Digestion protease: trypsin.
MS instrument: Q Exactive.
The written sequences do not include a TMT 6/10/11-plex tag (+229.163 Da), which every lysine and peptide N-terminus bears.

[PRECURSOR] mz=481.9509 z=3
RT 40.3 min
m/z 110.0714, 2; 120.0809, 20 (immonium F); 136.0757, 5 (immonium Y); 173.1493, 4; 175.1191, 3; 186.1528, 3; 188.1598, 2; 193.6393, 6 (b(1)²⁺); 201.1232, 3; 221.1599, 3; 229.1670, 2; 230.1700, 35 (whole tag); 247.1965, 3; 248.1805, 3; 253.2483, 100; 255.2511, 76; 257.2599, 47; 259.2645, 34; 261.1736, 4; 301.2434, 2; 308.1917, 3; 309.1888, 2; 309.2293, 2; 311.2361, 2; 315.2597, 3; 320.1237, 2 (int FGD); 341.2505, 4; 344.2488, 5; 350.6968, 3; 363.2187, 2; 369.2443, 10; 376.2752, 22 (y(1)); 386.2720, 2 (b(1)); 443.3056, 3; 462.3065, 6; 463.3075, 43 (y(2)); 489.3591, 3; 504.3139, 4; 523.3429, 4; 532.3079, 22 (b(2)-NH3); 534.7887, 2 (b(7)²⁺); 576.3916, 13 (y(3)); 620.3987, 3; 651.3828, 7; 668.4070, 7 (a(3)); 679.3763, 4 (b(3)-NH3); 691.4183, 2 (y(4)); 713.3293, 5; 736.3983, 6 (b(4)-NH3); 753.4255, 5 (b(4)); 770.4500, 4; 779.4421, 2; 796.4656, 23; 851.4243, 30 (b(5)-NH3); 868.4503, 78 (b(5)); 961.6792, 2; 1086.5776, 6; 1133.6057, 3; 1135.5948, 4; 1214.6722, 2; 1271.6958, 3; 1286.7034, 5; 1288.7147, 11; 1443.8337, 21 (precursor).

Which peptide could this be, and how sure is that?
RYFGDISK
Assignment confidence: 99%

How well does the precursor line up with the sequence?
That is an error of +1.5 ppm, since the calculated m/z is 481.9502.

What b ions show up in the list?
b1, b4, b5 and b7.

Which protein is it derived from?
isoamylase (KIW84_051671, A0A9D4WN97, Pisum sativum), residues 218 to 225; number of other genes with the same peptide: 1.

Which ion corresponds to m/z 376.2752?
The signal at m/z 376.2752 corresponds to y(1), namely the last residue (K), charge 1+.